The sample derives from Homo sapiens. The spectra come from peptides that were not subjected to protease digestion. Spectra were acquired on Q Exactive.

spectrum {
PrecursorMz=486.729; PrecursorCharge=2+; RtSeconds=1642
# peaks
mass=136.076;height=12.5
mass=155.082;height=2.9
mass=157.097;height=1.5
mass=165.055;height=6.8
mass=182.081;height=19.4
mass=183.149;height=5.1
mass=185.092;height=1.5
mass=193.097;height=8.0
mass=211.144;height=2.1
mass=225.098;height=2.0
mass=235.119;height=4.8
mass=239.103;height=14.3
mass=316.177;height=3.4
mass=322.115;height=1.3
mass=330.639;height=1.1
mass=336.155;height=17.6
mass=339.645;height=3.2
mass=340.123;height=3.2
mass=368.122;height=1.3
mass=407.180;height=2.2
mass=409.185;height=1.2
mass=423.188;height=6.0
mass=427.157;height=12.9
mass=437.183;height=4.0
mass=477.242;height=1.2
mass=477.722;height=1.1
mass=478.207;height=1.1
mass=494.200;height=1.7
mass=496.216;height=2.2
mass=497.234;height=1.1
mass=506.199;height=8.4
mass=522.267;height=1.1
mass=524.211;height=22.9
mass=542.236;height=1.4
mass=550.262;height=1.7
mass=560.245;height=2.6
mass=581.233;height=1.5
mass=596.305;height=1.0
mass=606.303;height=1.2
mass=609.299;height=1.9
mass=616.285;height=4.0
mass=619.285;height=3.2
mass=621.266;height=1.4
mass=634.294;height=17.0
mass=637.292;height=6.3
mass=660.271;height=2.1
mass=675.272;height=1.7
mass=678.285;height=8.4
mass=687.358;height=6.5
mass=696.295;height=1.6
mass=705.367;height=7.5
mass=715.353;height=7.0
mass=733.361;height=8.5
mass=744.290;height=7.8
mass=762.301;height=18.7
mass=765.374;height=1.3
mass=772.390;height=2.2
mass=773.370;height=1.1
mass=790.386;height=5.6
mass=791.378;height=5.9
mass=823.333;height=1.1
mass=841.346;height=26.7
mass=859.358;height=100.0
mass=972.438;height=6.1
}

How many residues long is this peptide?
Number of residues: 9.

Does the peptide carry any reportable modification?
None to report.

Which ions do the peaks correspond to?
136.08 imm. Y; 155.08 internal PG; 157.10 internal PS-CO; 182.08 y1; 183.15 a2; 185.09 internal PS; 211.14 b2; 225.10 internal HS; 239.10 y2; 322.12 internal SDH-H2O; 336.16 y3; 340.12 internal SDH; 423.19 y4; 427.16 internal SDHS; 477.72 prec-H2O²⁺; 478.21 prec-NH3²⁺; 522.27 a5; 524.21 internal PSDHS; 542.24 y5-H2O; 550.26 b5; 560.25 y5; 609.30 a6; 619.29 b6-H2O; 621.27 internal PSDHSP; 637.29 b6; 675.27 y6; 744.29 y7-H2O; 762.30 y7; 841.35 y8-H2O; 859.36 y8; 972.44 prec

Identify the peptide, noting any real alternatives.
LPSDHSPGY [99%]